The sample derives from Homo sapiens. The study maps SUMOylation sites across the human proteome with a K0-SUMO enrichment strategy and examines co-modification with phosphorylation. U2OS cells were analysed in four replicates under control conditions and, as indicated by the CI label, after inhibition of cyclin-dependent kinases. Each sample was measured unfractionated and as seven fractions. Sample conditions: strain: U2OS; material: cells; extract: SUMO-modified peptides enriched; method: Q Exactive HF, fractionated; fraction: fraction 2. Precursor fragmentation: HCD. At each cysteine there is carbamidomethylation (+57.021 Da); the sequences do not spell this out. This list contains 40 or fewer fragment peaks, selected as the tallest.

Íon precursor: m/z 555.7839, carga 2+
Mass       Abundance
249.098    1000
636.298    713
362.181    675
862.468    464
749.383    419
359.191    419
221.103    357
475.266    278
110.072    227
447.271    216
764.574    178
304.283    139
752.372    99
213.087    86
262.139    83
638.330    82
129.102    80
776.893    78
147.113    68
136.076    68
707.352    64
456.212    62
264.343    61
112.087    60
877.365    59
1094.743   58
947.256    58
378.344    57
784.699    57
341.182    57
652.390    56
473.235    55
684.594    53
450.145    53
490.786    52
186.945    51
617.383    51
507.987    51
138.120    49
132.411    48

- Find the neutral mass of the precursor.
  1109.553 Da [(m/z − 1.00728) × 2].

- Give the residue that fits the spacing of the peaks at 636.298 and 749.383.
  For a gap of 113.085, the match is leucine or isoleucine (L/I), with residue mass 113.084.

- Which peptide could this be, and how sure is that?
  1. (pyro)-QHLIYNPDK, probability 99%

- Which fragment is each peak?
    110.072 immonium H
  129.102 y1-H2O
  136.076 immonium Y
  147.113 y1
  213.087 internal-PD
  221.103 a2
  249.098 b2
  262.139 y2
  341.182 y3-H2O
  359.191 y3
  362.181 b3
  447.271 a4
  456.212 y4-NH3
  473.235 y4
  475.266 b4
  636.298 y5
  638.330 b5
  749.383 y6
  752.372 b6
  862.468 y7

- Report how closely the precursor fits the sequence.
  That is an error of +2.4 ppm, since the calculated m/z is 555.7826.

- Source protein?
  Zinc finger protein 644 (ZNF644, Q9H582), residues 361 to 369.